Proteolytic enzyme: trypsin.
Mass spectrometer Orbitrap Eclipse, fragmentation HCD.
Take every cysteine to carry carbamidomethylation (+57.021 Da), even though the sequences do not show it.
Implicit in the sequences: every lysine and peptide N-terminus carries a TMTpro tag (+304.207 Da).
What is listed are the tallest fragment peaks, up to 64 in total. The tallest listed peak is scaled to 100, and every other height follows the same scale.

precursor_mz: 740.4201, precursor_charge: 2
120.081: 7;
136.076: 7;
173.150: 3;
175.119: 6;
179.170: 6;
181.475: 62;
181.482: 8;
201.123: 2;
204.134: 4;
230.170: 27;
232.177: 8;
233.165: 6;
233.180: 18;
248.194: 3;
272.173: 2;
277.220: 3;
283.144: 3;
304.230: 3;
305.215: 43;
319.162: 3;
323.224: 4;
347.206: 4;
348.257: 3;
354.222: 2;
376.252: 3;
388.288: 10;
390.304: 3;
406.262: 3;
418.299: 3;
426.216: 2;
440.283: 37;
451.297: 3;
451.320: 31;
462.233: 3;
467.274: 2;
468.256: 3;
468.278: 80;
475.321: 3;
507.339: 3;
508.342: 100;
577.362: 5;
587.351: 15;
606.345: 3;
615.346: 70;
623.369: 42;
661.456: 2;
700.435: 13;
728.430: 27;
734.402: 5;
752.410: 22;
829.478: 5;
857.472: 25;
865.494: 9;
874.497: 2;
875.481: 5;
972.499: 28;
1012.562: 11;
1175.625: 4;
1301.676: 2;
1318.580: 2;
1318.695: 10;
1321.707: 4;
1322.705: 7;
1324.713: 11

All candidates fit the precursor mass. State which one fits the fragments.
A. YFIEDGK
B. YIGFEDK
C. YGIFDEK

It's A: YFIEDGK. Matched b and y ions stand at 11 for A, 3 for B and 3 for C.

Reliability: 95%
Marked peaks: [(120.08, "F immonium"), (136.08, "Y immonium"), (305.22, "tag ion"), (440.28, "a1"), (451.32, "y1"), (468.28, "b1"), (508.34, "y2"), (587.35, "a2"), (606.35, "y3-17"), (615.35, "b2"), (623.37, "y3"), (700.44, "a3"), (728.43, "b3"), (734.40, "y4-18"), (752.41, "y4"), (829.48, "a4"), (857.47, "b4"), (865.49, "y5"), (972.50, "b5"), (1012.56, "y6")]